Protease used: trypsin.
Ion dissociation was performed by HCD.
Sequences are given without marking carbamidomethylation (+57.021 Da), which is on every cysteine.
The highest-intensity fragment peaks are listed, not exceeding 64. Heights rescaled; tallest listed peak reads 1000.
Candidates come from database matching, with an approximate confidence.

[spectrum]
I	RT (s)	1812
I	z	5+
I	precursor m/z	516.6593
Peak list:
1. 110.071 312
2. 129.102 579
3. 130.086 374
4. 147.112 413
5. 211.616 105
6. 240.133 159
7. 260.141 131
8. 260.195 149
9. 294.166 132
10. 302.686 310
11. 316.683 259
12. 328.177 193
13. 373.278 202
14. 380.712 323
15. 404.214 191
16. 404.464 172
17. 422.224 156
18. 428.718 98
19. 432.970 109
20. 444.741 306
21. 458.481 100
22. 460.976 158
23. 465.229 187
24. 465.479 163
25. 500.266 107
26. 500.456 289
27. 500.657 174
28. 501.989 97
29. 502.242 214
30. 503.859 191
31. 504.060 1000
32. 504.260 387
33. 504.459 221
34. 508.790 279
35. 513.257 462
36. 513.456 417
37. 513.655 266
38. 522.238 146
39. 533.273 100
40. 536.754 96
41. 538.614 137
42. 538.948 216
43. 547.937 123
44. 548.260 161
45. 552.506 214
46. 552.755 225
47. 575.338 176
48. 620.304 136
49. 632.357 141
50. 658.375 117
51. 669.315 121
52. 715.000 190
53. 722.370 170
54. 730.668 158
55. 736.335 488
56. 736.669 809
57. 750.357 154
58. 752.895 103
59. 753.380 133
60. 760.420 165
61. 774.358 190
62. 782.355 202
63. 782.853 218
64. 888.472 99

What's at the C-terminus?
That is lysine (K).

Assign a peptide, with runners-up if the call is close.
* HRQPLQQKPYNNHSEM(ox)SDLLK - very high, 99%

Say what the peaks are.
110.071,immonium H
129.102,y1-H2O
130.086,y1-NH3
147.112,y1
211.616,b3++
260.141,b4++
260.195,y2
294.166,b2
316.683,b5++
373.278,y3
380.712,b6++
404.214,b3-H2O
422.224,b3
444.741,b7++
503.859,p-CH4SO^5
508.790,b8++
513.257,p-NH3^5
513.456,p-NH3^5 isotope
513.655,p-NH3^5 2nd isotope
575.338,y5
632.357,b5
658.375,y6-CH4SO
722.370,y6
736.335,b18+++
736.669,b18+++ isotope
750.357,y13-CH4SO++
752.895,b12++
760.420,b6
782.355,y13++
782.853,y13++ isotope
888.472,b7